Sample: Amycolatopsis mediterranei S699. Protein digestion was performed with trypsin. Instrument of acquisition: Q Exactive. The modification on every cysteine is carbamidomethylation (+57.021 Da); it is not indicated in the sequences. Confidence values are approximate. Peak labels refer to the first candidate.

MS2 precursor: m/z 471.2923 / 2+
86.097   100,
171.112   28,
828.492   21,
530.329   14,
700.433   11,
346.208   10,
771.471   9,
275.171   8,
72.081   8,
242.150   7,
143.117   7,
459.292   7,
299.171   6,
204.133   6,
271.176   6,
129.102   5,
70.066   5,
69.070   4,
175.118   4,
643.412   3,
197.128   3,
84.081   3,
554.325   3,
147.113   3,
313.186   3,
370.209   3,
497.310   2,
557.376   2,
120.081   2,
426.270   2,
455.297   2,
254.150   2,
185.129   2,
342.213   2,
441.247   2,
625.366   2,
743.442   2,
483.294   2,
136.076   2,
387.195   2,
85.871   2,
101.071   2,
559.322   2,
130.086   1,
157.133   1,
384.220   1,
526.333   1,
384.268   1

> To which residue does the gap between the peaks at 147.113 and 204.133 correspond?
The match is glycine (G): gap 57.020, residue mass 57.021.

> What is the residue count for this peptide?
It has 11 residues.

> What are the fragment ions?
84.08 = K-NH3 immonium; 86.10 = L/I immonium; 129.10 = y1-H2O; 130.09 = y1-NH3; 143.12 = a2; 147.11 = y1; 157.13 = internal LA-CO; 171.11 = b2; 185.13 = internal LA; 204.13 = y2; 242.15 = b3; 271.18 = a4; 275.17 = y3; 299.17 = b4; 313.19 = internal AGLA; 346.21 = y4; 455.30 = a6; 459.29 = y5; 483.29 = b6; 530.33 = y6; 643.41 = y7; 700.43 = y8; 771.47 = y9; 828.49 = y10

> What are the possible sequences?
IGAGLALAAGK (high, 99%)